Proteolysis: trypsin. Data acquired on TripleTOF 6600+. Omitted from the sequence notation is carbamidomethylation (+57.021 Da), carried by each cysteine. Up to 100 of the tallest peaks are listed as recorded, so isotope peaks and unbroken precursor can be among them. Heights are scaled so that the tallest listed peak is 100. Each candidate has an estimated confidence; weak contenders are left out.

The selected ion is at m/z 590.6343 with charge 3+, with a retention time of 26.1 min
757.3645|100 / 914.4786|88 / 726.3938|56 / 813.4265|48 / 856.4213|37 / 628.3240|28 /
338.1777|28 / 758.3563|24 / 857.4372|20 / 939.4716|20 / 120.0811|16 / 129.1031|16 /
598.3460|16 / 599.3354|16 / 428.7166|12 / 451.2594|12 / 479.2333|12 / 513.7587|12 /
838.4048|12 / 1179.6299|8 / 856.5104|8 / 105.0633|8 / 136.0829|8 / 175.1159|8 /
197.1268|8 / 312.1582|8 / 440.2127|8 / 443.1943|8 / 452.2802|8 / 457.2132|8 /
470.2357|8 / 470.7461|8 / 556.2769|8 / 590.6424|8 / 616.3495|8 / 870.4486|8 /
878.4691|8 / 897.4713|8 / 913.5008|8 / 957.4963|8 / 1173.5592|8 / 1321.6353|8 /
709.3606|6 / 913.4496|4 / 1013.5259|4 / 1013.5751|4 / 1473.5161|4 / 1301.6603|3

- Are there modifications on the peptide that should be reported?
  No, there is none to report.

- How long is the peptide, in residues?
  Residue count: 15.

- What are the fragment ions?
  y1 = 175.1159, y2 = 338.1777, y3 = 451.2594, y4 = 598.3460, y5 = 726.3938, y6 = 813.4265, y7 = 914.4786, y8 = 1013.5259, b6 = 628.3240, b7 = 757.3645, b8 = 856.4213, b8^2+ = 428.7166, b9^2+ = 479.2333, y5-NH3 = 709.3606, b8-H2O = 838.4048, b9-H2O = 939.4716, b9-H2O^2+ = 470.2357, b10-H2O^2+ = 513.7587, internal-PV = 197.1268, internal-PVME = 457.2132, internal-PVMEV = 556.2769, F immonium = 120.0811

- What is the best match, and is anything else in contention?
  DGKPVMEVTSQFLYR, probability 99%